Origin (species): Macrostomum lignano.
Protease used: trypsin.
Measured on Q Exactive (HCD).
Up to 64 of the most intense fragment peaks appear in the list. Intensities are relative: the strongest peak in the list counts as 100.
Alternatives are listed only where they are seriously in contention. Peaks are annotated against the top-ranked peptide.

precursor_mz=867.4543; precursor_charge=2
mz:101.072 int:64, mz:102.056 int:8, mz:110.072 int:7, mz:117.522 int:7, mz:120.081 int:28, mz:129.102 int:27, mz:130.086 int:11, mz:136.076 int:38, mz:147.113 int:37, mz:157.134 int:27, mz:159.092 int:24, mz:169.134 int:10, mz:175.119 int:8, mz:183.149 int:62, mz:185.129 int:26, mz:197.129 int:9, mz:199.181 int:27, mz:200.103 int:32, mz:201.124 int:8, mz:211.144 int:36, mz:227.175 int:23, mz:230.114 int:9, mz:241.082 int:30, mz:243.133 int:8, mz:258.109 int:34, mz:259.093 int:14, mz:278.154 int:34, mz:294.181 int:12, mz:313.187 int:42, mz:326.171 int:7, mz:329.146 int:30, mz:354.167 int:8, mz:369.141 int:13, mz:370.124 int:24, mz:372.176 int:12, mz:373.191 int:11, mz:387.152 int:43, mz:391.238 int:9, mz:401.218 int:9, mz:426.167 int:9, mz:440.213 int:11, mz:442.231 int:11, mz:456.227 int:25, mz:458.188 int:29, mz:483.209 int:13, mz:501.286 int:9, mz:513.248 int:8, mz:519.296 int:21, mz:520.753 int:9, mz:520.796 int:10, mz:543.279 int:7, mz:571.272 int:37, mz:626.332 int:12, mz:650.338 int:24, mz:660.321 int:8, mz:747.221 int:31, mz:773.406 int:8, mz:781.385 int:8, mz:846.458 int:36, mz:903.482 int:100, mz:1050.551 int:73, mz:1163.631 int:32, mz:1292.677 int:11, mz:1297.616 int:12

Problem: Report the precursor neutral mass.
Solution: Neutral mass: 1732.894 Da; formula: (m/z − 1.00728) × 2.

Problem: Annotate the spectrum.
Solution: 101.07: imm. Q; 102.06: imm. E; 120.08: imm. F; 129.10: y1-H2O; 130.09: y1-NH3; 147.11: y1; 157.13: a2; 185.13: b2; 278.15: y2; 313.19: b3; 329.15: int. AQE; 354.17: int. EEI-H2O; 369.14: int. QEE-H2O; 372.18: int. EEI; 373.19: int. MQI; 387.15: int. QEE; 391.24: y3; 401.22: int. FGPV; 442.23: b4; 456.23: int. PVMQ; 458.19: int. AQEE; 501.29: y4-H2O; 519.30: y4; 543.28: a5; 571.27: b5; 650.34: y5; 846.46: y7; 903.48: y8; 1050.55: y9; 1163.63: y10; 1292.68: y11

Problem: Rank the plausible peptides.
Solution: IAQEEIFGPVMQIMK
Confidence: 0.99

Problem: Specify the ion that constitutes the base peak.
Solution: m/z 903.482 = y8; the last 8 residues (GPVMQIMK), charge 1+.

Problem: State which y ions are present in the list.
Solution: y1, y2, y3, y4, y5, y7, y8, y9, y10 and y11.

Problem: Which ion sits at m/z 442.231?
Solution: At m/z 442.231 the ion is b4, which denotes the first 4 residues (IAQE), charge 1+.

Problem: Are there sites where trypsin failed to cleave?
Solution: No missed sites.